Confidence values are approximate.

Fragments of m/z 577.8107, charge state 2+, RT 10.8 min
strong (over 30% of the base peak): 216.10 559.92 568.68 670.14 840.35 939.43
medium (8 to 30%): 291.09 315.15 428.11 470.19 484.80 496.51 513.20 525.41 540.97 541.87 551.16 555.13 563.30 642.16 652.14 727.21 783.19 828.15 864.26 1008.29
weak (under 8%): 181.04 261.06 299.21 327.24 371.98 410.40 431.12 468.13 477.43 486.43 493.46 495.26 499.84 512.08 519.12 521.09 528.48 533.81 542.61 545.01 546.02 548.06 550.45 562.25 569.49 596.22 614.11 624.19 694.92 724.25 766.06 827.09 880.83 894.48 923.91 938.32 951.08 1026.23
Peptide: SQVGIEIHSGK
Posterior probability: 99%
Mods: none; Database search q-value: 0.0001; Observed mass: 1153.607 Da; Residues the ladder does not order: S1-Q2, S9-G10
Marked peaks: 291.09 y(3) | 428.11 y(4) | 540.97 y(5) | 670.14 y(6) | 783.19 y(7) | 840.35 y(8) | 939.43 y(9) | 470.19 y(9)^2 | 216.10 b(2) | 315.15 b(3) | 371.98 b(4) | 614.11 b(6) | 727.21 b(7) | 864.26 b(8) | 1008.29 b(10) | 652.14 y(6)-18 | 468.13 b(5)-17 | 596.22 b(6)-18 | 568.68 precursor-18^2

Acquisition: Enzymatic digestion was performed using trypsin. Fragmentation by CID; spectra measured on Orbitrap Fusion Lumos. The fragment scans are low resolution (about ±0.5 m/z).